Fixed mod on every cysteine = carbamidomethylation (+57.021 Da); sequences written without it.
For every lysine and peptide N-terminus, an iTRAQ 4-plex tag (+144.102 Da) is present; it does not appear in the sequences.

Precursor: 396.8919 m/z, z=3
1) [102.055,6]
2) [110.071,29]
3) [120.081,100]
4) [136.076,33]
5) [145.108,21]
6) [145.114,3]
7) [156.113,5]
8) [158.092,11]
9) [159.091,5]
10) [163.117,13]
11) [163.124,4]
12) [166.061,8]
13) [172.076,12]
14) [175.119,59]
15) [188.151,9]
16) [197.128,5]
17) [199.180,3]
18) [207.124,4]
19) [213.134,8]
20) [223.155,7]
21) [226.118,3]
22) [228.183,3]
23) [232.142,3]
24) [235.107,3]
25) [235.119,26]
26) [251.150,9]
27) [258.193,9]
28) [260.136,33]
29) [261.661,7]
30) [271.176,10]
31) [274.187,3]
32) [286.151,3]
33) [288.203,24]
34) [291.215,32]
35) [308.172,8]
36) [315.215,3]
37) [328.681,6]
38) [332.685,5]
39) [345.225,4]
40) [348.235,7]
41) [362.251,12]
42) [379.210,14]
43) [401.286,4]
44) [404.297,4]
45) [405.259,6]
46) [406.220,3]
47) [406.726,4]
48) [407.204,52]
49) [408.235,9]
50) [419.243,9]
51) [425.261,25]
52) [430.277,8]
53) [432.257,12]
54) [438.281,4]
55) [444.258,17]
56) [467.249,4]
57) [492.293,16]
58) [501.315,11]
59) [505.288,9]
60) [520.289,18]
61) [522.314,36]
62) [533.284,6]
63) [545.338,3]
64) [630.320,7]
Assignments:
- y1 +R, 175.119
- y2 +L, 288.203
- y3 +H, 425.261
- y3 2+, 213.134
- y4 +P, 522.314
- y4 2+, 261.661
- b1 +D, 260.136
- b2 +F, 407.204
- b3 +L, 520.289
- y1-NH3, 158.092
- y2-NH3, 271.176
- y3-NH3, 408.235
- y4-NH3, 505.288
- a1, 232.142
- a2, 379.210
- a3, 492.293
- internal PH-CO, 207.124
- internal HL-CO, 223.155
- internal PH, 235.119
- internal HL, 251.150
- H immonium, 110.071
- F immonium, 120.081
- cleaved tag, 145.108
Best candidate: DFLFPHLR (confidence 0.99)
Modified residues: only the fixed ones
Elemental formula: C55[13C]3H85N14[15N]O12
Monoisotopic mass: 1187.6573 Da
Mass error: -2.9 ppm
Explained intensity: 63%
Bond coverage: 7 of 7
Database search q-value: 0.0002
Protein match: Rab3 GTPase-activating protein non-catalytic subunit (Rab3gap2, Q8BMG7)
Location: 19-26
Protein's organism: Mus musculus
Order not fixed by the main ion series: none

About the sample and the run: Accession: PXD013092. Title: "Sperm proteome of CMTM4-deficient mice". Biological source: Mus musculus. Experimental condition: material: sperm; itraq mix: Cmtm4 knockout and wild type. enzyme=trypsin. Data were collected on Q Exactive.